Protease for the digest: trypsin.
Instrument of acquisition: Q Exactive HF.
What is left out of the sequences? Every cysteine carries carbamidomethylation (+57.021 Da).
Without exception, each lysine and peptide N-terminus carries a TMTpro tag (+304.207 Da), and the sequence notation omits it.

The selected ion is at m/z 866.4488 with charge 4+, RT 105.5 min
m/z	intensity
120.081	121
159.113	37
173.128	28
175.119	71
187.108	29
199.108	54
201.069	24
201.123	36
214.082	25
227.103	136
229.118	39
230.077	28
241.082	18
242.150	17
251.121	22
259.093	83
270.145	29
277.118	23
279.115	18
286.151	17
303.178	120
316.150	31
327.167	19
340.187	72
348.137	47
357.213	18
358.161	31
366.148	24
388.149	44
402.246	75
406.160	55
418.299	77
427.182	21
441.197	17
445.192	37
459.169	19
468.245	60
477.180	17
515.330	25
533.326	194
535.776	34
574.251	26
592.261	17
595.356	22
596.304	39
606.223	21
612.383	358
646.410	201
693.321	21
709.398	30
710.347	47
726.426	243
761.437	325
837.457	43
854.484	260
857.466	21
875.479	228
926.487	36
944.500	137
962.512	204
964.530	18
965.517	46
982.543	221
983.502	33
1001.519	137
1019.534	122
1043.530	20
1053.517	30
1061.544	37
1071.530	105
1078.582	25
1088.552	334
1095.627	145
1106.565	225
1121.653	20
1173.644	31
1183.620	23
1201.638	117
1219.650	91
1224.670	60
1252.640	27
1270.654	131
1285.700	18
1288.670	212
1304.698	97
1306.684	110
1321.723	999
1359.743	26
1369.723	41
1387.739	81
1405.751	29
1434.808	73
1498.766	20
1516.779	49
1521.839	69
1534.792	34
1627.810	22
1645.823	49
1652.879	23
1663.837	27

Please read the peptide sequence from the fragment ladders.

The 4+ precursor ion, m/z 866.4488, has neutral mass 3461.766 Da.

y series, reading in from the C-terminus, initial value water plus a proton (19.018):
y1 175.119: +156.101 = R
y2 303.178: +128.059 = Q
y3 402.246: +99.068 = V
y4 515.330: +113.084 = L/I
y5 612.383: +97.053 = P
y6 726.426: +114.043 = N
y7 854.484: +128.058 = Q
y8 982.543: +128.059 = Q
y9 1095.627: +113.084 = L/I
y10 1224.670: +129.043 = E
y11 1321.723: +97.053 = P
y12 1434.808: +113.085 = L/I
y13 1521.839: +87.031 = S
y14 1652.879: +131.040 = M
The gap from the last y ion to the whole peptide (MH+) is 1809.89, which corresponds to a gap that this step does not resolve

b-ion series, N-terminus onward, starting at 1.007 (a proton):
b1 418.299: +417.292 = L/I with the terminal +304.21
b2 533.326: +115.027 = D
b3 646.410: +113.084 = L/I
b4 761.437: +115.027 = D
b5 875.479: +114.042 = N
b6 962.512: +87.033 = S
b7 1019.534: +57.022 = G
b8 1106.565: +87.031 = S
b9 1219.650: +113.085 = L/I
b10 1306.684: +87.034 = S
b11 1405.751: +99.067 = V
b12 1534.792: +129.041 = E
b13 1663.837: +129.045 = E

Joining the ladders at b 1663.837 and y 1652.879: 147.06 = F

LDLDNSGSLSVEEFMSLPELQQNPLVQR, calculated mass 3461.767 Da, is the peptide that was matched. Caveat: nothing in these steps tells L from I.

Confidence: very high
Ions assigned: y1 at 175.119 | y2 at 303.178 | y3 at 402.246 | y4 at 515.330 | y5 at 612.383 | y6 at 726.426 | y7 at 854.484 | y8 at 982.543 | y9 at 1095.627 | y10 at 1224.670 | y11 at 1321.723 | y12 at 1434.808 | y13 at 1521.839 | y14 at 1652.879 | b1 at 418.299 | b2 at 533.326 | b3 at 646.410 | b4 at 761.437 | b5 at 875.479 | b6 at 962.512 | b7 at 1019.534 | b8 at 1106.565 | b9 at 1219.650 | b10 at 1306.684 | b11 at 1405.751 | b12 at 1534.792 | b13 at 1663.837 | y2-17 at 286.151 | y5-17 at 595.356 | y6-17 at 709.398 | y7-17 at 837.457 | y8-17 at 965.517 | y11-17 at 1304.698 | b5-18 at 857.466 | b6-18 at 944.500 | b7-18 at 1001.519 | b8-18 at 1088.552 | b9-18 at 1201.638 | b10-18 at 1288.670 | b11-18 at 1387.739 | b12-18 at 1516.779 | b13-18 at 1645.823 | int(SV-28) at 159.113 | int(SL-28) at 173.128 | int(SV) at 187.108 | int(PE-28) at 199.108 | int(SL) at 201.123 | int(PE) at 227.103 | int(DL) at 229.118 | int(DN) at 230.077 | int(EE-18) at 241.082 | int(LQ) at 242.150 | int(FM-28) at 251.121 | int(EE) at 259.093 | int(EF) at 277.118 | int(FM) at 279.115 | int(SVE) at 316.150 | int(LPE) at 340.187 | int(FMS-18) at 348.137 | int(VEE) at 358.161 | int(FMS) at 366.148 | int(EEF-18) at 388.149 | int(EEF) at 406.160 | int(SVEE) at 445.192 | int(PELQ) at 468.245 | int(PELQQ) at 596.304 | int(PELQQN) at 710.347 | imm. F at 120.081